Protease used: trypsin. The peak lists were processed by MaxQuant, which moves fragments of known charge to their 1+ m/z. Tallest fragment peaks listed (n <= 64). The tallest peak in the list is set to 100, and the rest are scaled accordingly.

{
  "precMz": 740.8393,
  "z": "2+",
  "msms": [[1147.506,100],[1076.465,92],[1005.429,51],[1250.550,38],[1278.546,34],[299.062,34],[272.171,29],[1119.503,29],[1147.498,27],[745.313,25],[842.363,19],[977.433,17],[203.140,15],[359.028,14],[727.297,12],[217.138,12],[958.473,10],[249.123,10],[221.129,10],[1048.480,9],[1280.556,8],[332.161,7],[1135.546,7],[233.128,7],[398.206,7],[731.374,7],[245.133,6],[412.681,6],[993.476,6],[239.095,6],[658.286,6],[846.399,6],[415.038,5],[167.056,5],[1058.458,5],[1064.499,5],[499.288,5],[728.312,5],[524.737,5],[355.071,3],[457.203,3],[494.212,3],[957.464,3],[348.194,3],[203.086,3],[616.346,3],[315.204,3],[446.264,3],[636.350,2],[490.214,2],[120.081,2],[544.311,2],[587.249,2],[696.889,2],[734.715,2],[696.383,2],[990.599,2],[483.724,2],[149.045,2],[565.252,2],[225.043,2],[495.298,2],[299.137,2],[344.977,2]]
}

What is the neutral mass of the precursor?
Result 1479.664 Da; calc: (m/z − 1.00728) × 2.

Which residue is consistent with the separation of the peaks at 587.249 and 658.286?
A gap of 71.037 fits alanine (A), residue mass 71.037.

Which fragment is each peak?
y2 +LA	203.140
b5	587.249
b6 +A	658.286
b7 +S	745.313
b8 +P	842.363
b9 +Y	1005.429
b10 +A	1076.465
b11 +A	1147.498
b12 +M	1278.546
b7-H2O	727.297
b8-H2O++	412.681
b9-H2O++	494.212
b10-H2O	1058.458
b11-H2O++	565.252
a9	977.433
a11	1119.503
a12	1250.550
internal-PYA	332.161

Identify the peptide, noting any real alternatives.
ADRDEASPYAAMLA
Confidence in the match: 0.99

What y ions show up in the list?
y2.

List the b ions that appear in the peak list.
b5, b6, b7, b8, b9, b10, b11 and b12.